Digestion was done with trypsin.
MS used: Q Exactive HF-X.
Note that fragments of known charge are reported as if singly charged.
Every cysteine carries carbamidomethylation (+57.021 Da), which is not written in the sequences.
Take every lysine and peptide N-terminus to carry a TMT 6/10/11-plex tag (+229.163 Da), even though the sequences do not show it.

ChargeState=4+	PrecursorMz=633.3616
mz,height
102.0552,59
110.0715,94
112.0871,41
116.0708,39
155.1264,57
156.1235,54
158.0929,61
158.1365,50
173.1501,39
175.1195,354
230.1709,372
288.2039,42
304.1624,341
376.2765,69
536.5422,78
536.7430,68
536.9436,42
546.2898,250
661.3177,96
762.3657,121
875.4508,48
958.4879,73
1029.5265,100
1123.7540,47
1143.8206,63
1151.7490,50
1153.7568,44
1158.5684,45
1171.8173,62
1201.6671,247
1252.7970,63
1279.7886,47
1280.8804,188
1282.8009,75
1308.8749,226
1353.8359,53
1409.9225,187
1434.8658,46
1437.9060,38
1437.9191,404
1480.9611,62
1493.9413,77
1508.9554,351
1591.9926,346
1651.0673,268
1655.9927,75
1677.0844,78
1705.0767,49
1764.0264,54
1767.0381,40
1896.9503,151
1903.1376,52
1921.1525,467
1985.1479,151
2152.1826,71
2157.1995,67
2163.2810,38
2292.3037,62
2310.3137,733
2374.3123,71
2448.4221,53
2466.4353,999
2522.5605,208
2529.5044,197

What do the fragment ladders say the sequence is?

Neutral mass 2529.417 Da (precursor m/z 633.3616, 4+).

y series, C-terminal end first, starting from the mass of water plus a proton (19.018):
y1 175.1195: +156.1017 = R
y2 304.1624: +129.0429 = E
y4 546.2898: +242.1274 = a gap that may be E + L/I (this step gives no order)
y5 661.3177: +115.0279 = D
y6 762.3657: +101.0480 = T
y7 875.4508: +113.0851 = L/I
Final y -> MH+: 1654.97 = an unassigned stretch

b series read N-terminus first; origin at a proton (1.007):
b? 1171.8173: +1170.8100 = an unassigned stretch
b? 1308.8749: +137.0576 = H
b? 1437.9191: +129.0442 = E
b? 1508.9554: +71.0363 = A
b? 1655.9927: +147.0373 = M(+15.99)
b? 1985.1479: +329.1552 = an unassigned stretch

Together the steps give <1170.8100>HEAM(ox)LTD<242.1274>ER, with each open stretch written as its mass. Read L as L or I.

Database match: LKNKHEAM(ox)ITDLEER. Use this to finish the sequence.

- (tmt)-LK(tmt)NK(tmt): calculated 1170.806, observed 1170.8100
- LE: calculated 242.127, observed 242.1274
Whole peptide: calculated 2529.419 Da, measured 2529.417.

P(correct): 0.99
Explained peaks:
imm. E 102.0552
imm. H 110.0715
imm. R-NH3 112.0871
y1-NH3 158.0929
y1 175.1195
cleaved tag 230.1709
y2 304.1624
y4 546.2898
y5 661.3177
y6 762.3657
y7 875.4508
y8-CH4SO 958.4879
y9-CH4SO 1029.5265
a4 1143.8206
y10-CH4SO 1158.5684
b4 1171.8173
a5 1280.8804
b5 1308.8749
a6 1409.9225
b6 1437.9191
a7 1480.9611
b7 1508.9554
b8-CH4SO 1591.9926
b8 1655.9927
b9-CH4SO 1705.0767
b11-CH4SO 1921.1525
b11 1985.1479
b13-CH4SO 2163.2810